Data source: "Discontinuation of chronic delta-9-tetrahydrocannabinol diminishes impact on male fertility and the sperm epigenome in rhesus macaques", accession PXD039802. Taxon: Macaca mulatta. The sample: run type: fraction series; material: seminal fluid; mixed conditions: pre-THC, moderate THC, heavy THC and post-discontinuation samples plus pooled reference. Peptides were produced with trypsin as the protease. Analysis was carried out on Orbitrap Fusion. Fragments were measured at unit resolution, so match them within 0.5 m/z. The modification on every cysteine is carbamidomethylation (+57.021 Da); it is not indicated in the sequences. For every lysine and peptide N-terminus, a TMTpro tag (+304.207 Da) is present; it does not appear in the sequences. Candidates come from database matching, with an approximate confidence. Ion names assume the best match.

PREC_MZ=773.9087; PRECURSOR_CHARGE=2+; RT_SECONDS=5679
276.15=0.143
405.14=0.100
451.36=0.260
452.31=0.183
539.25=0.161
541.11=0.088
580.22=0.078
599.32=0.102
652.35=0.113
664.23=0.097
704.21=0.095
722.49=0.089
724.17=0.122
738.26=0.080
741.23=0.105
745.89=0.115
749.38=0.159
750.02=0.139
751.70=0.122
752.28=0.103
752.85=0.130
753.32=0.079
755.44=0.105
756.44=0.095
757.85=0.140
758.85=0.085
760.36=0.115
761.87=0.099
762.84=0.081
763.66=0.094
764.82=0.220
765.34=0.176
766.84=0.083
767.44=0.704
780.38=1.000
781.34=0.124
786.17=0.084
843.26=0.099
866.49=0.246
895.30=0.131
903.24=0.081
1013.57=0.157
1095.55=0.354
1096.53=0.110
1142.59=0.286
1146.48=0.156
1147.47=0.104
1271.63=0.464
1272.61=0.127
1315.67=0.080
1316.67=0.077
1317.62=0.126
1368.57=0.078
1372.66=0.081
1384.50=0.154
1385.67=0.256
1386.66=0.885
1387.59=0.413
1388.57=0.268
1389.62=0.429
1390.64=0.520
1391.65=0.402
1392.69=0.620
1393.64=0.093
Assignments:
y2 +TR	276.15
y3 +E	405.14
y6 +VFE	780.38
y7 +D	895.30
y9 +SI	1095.55
b1 +F	452.31
b2 +S	539.25
b3 +I	652.35
b4 +D	767.44
b5 +V	866.49
b6 +F	1013.57
b7 +E	1142.59
b8 +E	1271.63
b9 +T	1372.66
b4-H2O	749.38
prec-H2O²⁺	764.82
y6 13C	781.34
y9 13C	1096.53
b8 13C	1272.61
Matches:
- FSIDVFEETR (0.99)
Modified residues: only the fixed ones | Elemental formula: C64[13C]7H108N14[15N]2O22 | Calculated monoisotopic mass: 1545.8000 Da | Explained intensity: 38% | Cleavages seen: 9 of 9 | Order not fixed by the main ion series: none